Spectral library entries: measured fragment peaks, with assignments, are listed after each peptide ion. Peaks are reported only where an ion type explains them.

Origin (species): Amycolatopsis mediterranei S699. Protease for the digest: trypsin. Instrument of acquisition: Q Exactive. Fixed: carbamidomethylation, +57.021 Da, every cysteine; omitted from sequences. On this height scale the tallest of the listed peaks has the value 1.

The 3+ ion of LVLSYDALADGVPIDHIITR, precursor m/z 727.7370
    173.128[0.02] (internal-LS-CO)
    175.119[0.04] (y1)
    185.165[0.87] (a2)
    187.072[0.03] (internal-DA)
    201.123[0.11] (internal-LS)
    213.159[0.58] (b2)
    223.108[0.06] (internal-SY-CO)
    227.175[0.02] (internal-II)
    244.093[0.02] (internal-ADG)
    251.103[0.02] (internal-SY)
    276.168[0.03] (y2)
    279.097[0.08] (internal-YD)
    300.157[0.12] (internal-DAL)
    326.244[0.03] (b3)
    350.134[0.08] (internal-YDA)
    366.131[0.13] (internal-SYD)
    371.191[0.06] (internal-DALA)
    389.250[0.08] (y3)
    437.166[0.12] (internal-SYDA)
    479.211[0.03] (internal-LSYD)
    482.782[0.28] (y8++)
    502.335[0.02] (y4)
    639.393[0.28] (y5)
    710.401[0.03] (y13++)
    745.917[0.03] (y14++)
    754.418[0.09] (y6)
    964.556[1.00] (y8)
    1063.618[0.03] (y9)
    1120.648[0.16] (y10)
    1121.657[0.18] (y10 M+1)
    1235.666[0.12] (y11)
    1236.670[0.16] (y11 M+1)
    1306.706[0.16] (y12)
    1307.720[0.20] (y12 M+1)
ID confidence: near certain, 99%

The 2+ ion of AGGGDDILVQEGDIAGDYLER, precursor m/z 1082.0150
    175.118[0.11] (y1)
    455.153[0.24] (b6-H2O)
    473.164[0.16] (b6)
    558.250[0.39] (a7)
    568.236[0.20] (b7-H2O)
    580.306[0.46] (y4)
    586.245[0.21] (b7)
    699.327[0.57] (b8)
    752.358[0.21] (y6)
    798.385[0.24] (b9)
    823.388[0.42] (y7)
    936.487[0.36] (y8)
    1108.515[0.68] (y10)
    1237.560[0.68] (y11)
    1347.593[0.14] (y12-H2O)
    1348.592[0.47] (y12-NH3)
    1365.621[1.00] (y12)
    1464.694[0.70] (y13)
    1577.791[0.73] (y14)
ID confidence: near certain, 99%

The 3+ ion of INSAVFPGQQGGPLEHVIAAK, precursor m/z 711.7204
    147.113[0.06] (y1)
    159.077[0.06] (internal-SA)
    171.112[0.05] (internal-AV)
    200.140[0.05] (a2)
    202.082[0.07] (internal-NS)
    211.108[0.12] (b2-NH3)
    218.150[0.12] (y2)
    228.133[0.31] (b2)
    258.145[0.19] (internal-SAV)
    273.120[0.17] (internal-NSA)
    283.141[0.19] (internal-PGQ)
    289.186[0.26] (y3)
    297.158[0.13] (b3-H2O)
    315.168[0.14] (b3)
    368.194[0.12] (b4-H2O)
    369.180[0.06] (b4-NH3)
    372.189[0.21] (internal-NSAV)
    386.206[0.05] (b4)
    402.274[0.18] (y4)
    411.198[0.07] (internal-PGQQ)
    638.399[0.12] (y6)
    665.866[0.05] (y13-NH3++)
    702.884[0.04] (y14++)
    703.391[0.05] (y14++ M+1)
    742.900[0.05] (y15-NH3++)
    743.399[0.07] (y15-NH3++ M+1)
    751.410[1.00] (y15++)
    767.455[0.04] (y7)
    816.431[0.07] (y16-NH3++)
    824.947[0.42] (y16++)
    977.585[0.13] (y9)
    1034.605[0.05] (y10)
    1091.626[0.25] (y11)
    1501.811[0.26] (y15)
ID confidence: near certain, 99%

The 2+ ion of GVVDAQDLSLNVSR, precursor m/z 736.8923
    129.102[1.00] (a2)
    157.097[0.76] (b2)
    262.150[0.23] (y2)
    475.261[0.27] (y4)
    675.379[0.63] (y6)
    788.457[0.57] (y7)
    903.483[0.46] (y8)
    1031.536[0.27] (y9)
ID confidence: near certain, 99%

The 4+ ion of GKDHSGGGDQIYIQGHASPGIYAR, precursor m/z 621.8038
    175.119[0.14] (y1)
    244.093[0.10] (internal-DQ)
    249.159[0.30] (internal-IY-CO)
    277.154[0.07] (internal-IY)
    283.139[0.09] (b3-H2O)
    338.691[0.11] (y6++)
    406.168[0.09] (b9++)
    409.221[0.10] (y3)
    438.208[0.10] (b4)
    461.191[0.09] (b10-H2O++)
    461.691[0.09] (b10-NH3++)
    470.200[0.44] (b10++)
    514.770[0.12] (y10++)
    526.740[0.13] (b11++)
    569.791[0.42] (y11-H2O++)
    578.794[0.29] (y11++)
    635.338[0.49] (y12++)
    676.376[0.71] (y6)
    708.355[0.08] (y13-NH3++)
    716.870[1.00] (y13++)
    763.404[0.54] (y7)
    773.403[0.23] (y14++)
    811.334[0.27] (b9)
    834.446[0.55] (y8)
    939.390[0.64] (b10)
    971.500[0.10] (y9)
    1028.522[0.39] (y10)
ID confidence: near certain, 99%

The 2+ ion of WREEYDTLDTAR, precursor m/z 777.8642
    112.087[0.06] (imm. R-NH3)
    158.093[0.06] (y1-NH3)
    159.092[0.19] (imm. W)
    175.118[0.50] (y1)
    326.161[0.24] (b2-NH3)
    330.172[0.07] (y3-NH3)
    343.189[0.08] (b2)
    347.203[1.00] (y3)
    472.232[0.06] (b3)
    601.273[0.06] (b4)
    676.359[0.65] (y6)
    768.860[0.08] (parent-H2O++)
    769.347[0.34] (parent-NH3++)
    791.382[0.07] (y7)
    879.363[0.58] (b6)
    954.446[0.10] (y8)
    1083.490[0.07] (y9)
    1208.525[0.72] (b9)
    1212.543[0.29] (y10)
    1380.618[0.06] (b11)
ID confidence: near certain, 99%